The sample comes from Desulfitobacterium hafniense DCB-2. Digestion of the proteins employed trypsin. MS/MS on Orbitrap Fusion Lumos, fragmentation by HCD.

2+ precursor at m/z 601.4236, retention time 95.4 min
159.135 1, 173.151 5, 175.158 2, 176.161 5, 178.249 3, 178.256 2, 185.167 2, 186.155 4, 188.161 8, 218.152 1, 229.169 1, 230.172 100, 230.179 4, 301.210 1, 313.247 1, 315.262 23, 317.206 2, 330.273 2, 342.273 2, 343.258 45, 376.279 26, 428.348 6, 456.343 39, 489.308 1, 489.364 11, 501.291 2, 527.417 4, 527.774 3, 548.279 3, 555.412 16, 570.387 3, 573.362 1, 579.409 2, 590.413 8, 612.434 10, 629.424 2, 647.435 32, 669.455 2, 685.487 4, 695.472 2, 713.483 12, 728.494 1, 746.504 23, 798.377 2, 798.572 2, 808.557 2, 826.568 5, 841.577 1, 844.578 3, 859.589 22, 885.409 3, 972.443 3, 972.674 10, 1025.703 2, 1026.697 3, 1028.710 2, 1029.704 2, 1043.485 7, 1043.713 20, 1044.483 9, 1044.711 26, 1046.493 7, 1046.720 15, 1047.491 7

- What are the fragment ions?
  y1 376.279 | y2 489.364 | y3 590.413 | y4 647.435 | y5 746.504 | y6 859.589 | b1 343.258 | b2 456.343 | b3 555.412 | b4 612.434 | b5 713.483 | b6 826.568 | y4-H2O 629.424 | y5-H2O 728.494 | y6-H2O 841.577 | b5-H2O 695.472 | b6-H2O 808.557 | a1 315.262 | a2 428.348 | a3 527.417 | a5 685.487 | a6 798.572 | tag ion 230.172

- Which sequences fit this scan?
  [TMT6plex]-LLVGTLK[TMT6plex] (almost certain)